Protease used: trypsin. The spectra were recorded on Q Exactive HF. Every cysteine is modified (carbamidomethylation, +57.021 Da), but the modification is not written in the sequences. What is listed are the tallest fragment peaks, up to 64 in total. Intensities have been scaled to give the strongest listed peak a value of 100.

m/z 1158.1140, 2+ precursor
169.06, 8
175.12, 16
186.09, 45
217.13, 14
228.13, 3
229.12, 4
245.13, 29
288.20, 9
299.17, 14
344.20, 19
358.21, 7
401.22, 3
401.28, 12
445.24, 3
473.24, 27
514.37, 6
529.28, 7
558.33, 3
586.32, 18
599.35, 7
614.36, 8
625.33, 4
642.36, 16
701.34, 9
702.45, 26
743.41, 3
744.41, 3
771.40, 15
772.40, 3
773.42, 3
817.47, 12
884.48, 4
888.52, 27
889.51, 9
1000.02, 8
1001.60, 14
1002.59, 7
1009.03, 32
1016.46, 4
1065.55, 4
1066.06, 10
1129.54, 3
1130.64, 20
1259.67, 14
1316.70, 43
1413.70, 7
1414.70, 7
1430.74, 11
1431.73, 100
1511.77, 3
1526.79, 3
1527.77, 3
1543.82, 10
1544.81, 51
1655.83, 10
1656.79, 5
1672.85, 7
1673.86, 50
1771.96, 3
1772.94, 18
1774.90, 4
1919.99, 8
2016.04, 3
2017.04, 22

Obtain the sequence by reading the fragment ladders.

For the precursor at m/z 1158.1140 in charge state 2+, the neutral mass is 2314.213 Da.

From the C-terminus, the y series, with water plus one proton (19.018) as its origin:
y1 175.12: +156.10 = R
y2 288.20: +113.08 = L/I
y3 401.28: +113.08 = L/I
y4 514.37: +113.09 = L/I
y6 702.45: +188.08 = perhaps G + M, or S + T (order unknown)
y7 817.47: +115.02 = D
y8 888.52: +71.05 = A
y9 1001.60: +113.08 = L/I
y10 1130.64: +129.04 = E
y11 1259.67: +129.03 = E
y12 1316.70: +57.03 = G
y13 1431.73: +115.03 = possibly D
y14 1544.81: +113.08 = L/I
y15 1673.86: +129.05 = E
y16 1772.94: +99.08 = V
y17 1919.99: +147.05 = F
y18 2017.04: +97.05 = P
Taking the last y ion from MH+ leaves 298.18 = a gap of unknown composition

b series, reading in from the N-terminus, initial value a proton (1.007):
b2 186.09: +185.08 = perhaps A + N, or G + Q (order unknown)
b3 299.17: +113.08 = L/I
b ion 642.36: +343.19 = a gap of unknown composition
b ion 771.40: +129.04 = E
b ion 884.48: +113.08 = L/I

Reading, N- to C-terminus: [185.08]LPFVEL[115.03]GEELAD[188.08]LLLR (unresolved stretches are given as masses). Each L may be isoleucine.

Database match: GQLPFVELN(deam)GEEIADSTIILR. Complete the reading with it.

- GQ: calculated 185.080, observed 185.08
- N(deam): calculated 115.027, observed 115.03
- ST: calculated 188.080, observed 188.08
Whole peptide: calculated 2314.206 Da, measured 2314.213.

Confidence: almost certain, 99%
Peak assignments: 175.12 is y_1, 288.20 is y_2, 401.28 is y_3, 514.37 is y_4, 702.45 is y_6, 817.47 is y_7, 888.52 is y_8, 1001.60 is y_9, 1130.64 is y_10, 1259.67 is y_11, 1316.70 is y_12, 1431.73 is y_13, 1544.81 is y_14, 1673.86 is y_15, 1772.94 is y_16, 1919.99 is y_17, 2017.04 is y_18, 1009.03 is y_18 2+, 1065.55 is y_19 2+, 186.09 is b_2, 299.17 is b_3, 642.36 is b_6, 771.40 is b_7, 884.48 is b_8, 1413.70 is y_13-H2O, 1414.70 is y_13-NH3, 1526.79 is y_14-H2O, 1527.77 is y_14-NH3, 1655.83 is y_15-H2O, 1000.02 is y_18-H2O 2+, 169.06 is b_2-NH3, 625.33 is b_6-NH3, 614.36 is a_6, 743.41 is a_7, 217.13 is PF-CO internal, 229.12 is VE internal, 245.13 is PF internal, 344.20 is PFV internal, 358.21 is LPF internal, 473.24 is PFVE internal, 586.32 is PFVEL internal, 701.34 is PFVELN(deam) internal